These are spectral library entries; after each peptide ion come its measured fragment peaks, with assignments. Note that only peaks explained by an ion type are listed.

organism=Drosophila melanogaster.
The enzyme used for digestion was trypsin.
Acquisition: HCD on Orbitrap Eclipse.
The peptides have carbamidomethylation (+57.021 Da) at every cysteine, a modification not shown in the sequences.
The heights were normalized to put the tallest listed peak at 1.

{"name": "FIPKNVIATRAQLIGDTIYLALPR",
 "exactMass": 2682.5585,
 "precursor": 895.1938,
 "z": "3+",
 "masses": [175.119, 233.165, 255.145, 261.160, 272.172, 340.198, 439.266, 456.292, 552.350, 732.439, 808.475, 808.809, 901.015, 901.518, 936.537, 937.038, 946.569, 993.078, 993.580, 1042.613, 1043.114, 1091.122, 1099.634, 1118.618, 1163.681, 1164.182, 1212.207, 1212.709, 1231.697],
 "heights": [0.08, 0.37, 0.06, 0.08, 0.06, 0.09, 0.12, 0.07, 0.06, 0.12, 0.14, 0.34, 0.07, 0.09, 0.16, 0.31, 0.14, 0.35, 0.54, 0.20, 0.28, 0.05, 0.67, 0.21, 0.09, 0.19, 0.50, 1.00, 0.09],
 "label": ["y1", "a2", "y2-NH3", "b2", "y2", "b3-H2O", "y4-NH3", "y4", "y5-NH3", "y6", "y22+++", "y22+++ iso1", "y16++", "y16++ iso1", "y17++", "y17++ iso1", "y8", "y18++", "y18++ iso1", "y19++", "y19++ iso1", "y20-NH3++", "y20++", "y10", "y21++", "y21++ iso1", "y22++", "y22++ iso1", "y11"]}
Posterior probability: 99%

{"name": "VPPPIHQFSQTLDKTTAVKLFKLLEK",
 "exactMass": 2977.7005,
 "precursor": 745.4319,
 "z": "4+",
 "masses": [169.134, 197.129, 258.145, 502.326, 696.401, 696.653, 720.665, 720.914, 759.983, 777.485, 817.493, 874.038, 890.569, 895.848, 924.560, 928.198, 960.547, 1018.664, 1105.638, 1117.734],
 "heights": [0.21, 0.15, 0.05, 0.04, 0.20, 0.08, 0.40, 0.18, 0.06, 0.05, 0.05, 0.05, 0.08, 0.12, 0.05, 1.00, 0.06, 0.06, 0.06, 0.05],
 "label": ["a2", "b2", "y2-H2O", "y4", "y24++++", "y24++++ iso1", "y25++++", "y25++++ iso1", "y13++", "y6", "y14++", "y15++", "y7", "y23+++", "y16++", "y24+++", "y25+++", "y8", "y19++", "y9"]}
Posterior probability: 99%